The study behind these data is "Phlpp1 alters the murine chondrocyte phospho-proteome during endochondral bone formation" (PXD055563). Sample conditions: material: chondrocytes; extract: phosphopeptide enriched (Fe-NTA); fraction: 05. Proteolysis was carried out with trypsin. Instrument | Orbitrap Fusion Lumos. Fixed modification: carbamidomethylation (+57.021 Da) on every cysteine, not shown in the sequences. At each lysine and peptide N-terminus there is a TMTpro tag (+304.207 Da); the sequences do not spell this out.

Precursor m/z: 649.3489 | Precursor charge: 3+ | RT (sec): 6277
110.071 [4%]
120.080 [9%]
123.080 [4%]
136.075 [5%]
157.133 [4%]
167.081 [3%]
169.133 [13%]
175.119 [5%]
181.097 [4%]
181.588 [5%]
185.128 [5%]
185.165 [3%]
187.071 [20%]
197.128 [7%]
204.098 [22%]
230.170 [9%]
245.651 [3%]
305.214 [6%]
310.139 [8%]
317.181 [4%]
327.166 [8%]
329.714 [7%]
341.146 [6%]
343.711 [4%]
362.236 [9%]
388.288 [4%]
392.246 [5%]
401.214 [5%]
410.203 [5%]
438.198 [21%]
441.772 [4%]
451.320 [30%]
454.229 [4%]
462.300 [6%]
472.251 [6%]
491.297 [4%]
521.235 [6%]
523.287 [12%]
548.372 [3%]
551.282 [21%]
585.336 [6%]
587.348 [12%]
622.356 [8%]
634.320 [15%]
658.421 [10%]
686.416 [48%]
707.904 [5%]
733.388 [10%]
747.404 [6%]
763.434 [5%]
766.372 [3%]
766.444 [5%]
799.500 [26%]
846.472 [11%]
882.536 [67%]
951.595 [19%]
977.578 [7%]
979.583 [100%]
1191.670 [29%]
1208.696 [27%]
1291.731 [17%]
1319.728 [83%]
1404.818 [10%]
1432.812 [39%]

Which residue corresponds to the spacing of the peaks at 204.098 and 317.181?
The distance between the peaks is 113.083, which fits the residue mass of leucine or isoleucine (L/I), 113.084.

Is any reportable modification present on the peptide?
Yes. Mods: phosphorylation on T6.

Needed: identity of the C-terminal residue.
Asparagine, N.

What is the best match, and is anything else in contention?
{"GQPVLT[Phospho]PPDQLVIAN": "99%"}

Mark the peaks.
internal IA-CO (157.133) | internal PV-CO (169.133) | internal IA (185.128) | y2-NH3+ (187.071) | internal PV (197.128) | y2+ (204.098) | tag ion (305.214) | internal PPD (310.139) | y3+ (317.181) | internal PDQ (341.146) | b1+ (362.236) | internal PPDQ (438.198) | internal PDQL (454.229) | a2+ (462.300) | internal PPDQL (551.282) | b3+ (587.348) | a4+ (658.421) | b4+ (686.416) | b5+ (799.500) | b6-H3PO4+ (882.536) | b7-H3PO4+ (979.583) | b9-H3PO4+ (1191.670) | b10-H3PO4+ (1319.728) | b11-H3PO4+ (1432.812)

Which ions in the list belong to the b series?
b1, b3, b4 and b5.

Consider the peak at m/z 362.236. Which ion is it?
You are looking at b1+ at m/z 362.236, which corresponds to the first residue (G), charge 1+.

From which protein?
Protein kinase C alpha type (Prkca, P20444), residues 633 to 647.